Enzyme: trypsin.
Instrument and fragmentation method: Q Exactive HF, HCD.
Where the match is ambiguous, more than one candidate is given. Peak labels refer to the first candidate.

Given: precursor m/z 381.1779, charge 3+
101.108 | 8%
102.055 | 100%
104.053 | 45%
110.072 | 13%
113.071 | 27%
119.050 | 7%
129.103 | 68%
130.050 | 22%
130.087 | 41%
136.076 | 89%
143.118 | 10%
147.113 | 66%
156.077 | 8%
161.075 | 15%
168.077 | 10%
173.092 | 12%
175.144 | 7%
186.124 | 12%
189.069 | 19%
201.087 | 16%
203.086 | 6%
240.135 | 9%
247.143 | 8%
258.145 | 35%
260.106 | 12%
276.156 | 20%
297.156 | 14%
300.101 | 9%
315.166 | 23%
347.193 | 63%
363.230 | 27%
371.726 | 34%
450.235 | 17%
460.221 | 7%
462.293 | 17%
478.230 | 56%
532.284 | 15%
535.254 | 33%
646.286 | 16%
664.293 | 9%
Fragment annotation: 147.11 y1 +K | 276.16 y2 +E | 347.19 y3 +A | 535.25 y5 +GM | 186.12 b2 +KG | 315.17 b3 +E | 478.23 b4 +Y | 664.29 b6 +EG | 129.10 y1-18 | 130.09 y1-17 | 258.15 y2-18 | 297.16 b3-18 | 460.22 b4-18 | 646.29 b6-18 | 101.11 a1 | 450.24 a4 | 161.08 int(GM-28) | 173.09 int(AE-28) | 189.07 int(GM) | 201.09 int(AE) | 203.09 int(MA) | 260.11 int(GMA) | 102.06 imm(E) | 104.05 imm(M) | 136.08 imm(Y)
Peptide: KGEYEGMAEK
Posterior probability: 99%
Modified residues: none
Chemical formula: C48H76N12O18S
Calculated mass: 1140.5121 Da
Precursor mass error: -0.2 ppm
Intensity explained: 78%
Bond coverage: 8 of 9
Order taken from the database: K1-G2